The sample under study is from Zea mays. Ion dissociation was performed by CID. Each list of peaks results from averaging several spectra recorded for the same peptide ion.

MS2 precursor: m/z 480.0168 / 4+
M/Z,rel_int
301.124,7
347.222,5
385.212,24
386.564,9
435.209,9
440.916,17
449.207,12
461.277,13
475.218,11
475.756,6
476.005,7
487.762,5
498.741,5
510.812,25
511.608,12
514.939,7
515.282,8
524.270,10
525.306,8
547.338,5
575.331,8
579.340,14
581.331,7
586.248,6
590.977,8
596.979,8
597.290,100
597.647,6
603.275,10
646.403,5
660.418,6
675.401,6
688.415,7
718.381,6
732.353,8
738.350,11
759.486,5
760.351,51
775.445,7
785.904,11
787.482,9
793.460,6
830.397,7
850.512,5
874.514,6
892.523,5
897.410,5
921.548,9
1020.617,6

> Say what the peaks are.
int YH (301.124), y3 (347.222), b3 (385.212), y10^3 (386.564), y11^3 (440.916), b7^2 (449.207), y8^2 (461.277), prec-NH3^4 (475.756), prec-NH3^4+i (476.005), b8^2 (498.741), y9^2 (510.812), y13^3 (511.608), b13^3 (524.270), y10^2 (579.340), y5 (581.331), b15^3 (590.977), b5 (597.290), y12^2 (718.381), a6 (732.353), b6 (760.351), b13^2 (785.904), y7 (850.512), b7 (897.410), y8 (921.548), y9 (1020.617)

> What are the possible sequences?
IRDPDYHVALRPHLSK [99%]

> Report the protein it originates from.
Phosphoenolpyruvate carboxylase 2 (PEP4, P51059), residues 908 to 923.

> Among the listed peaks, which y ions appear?
y3, y5, y7, y8, y9, y10, y11, y12 and y13.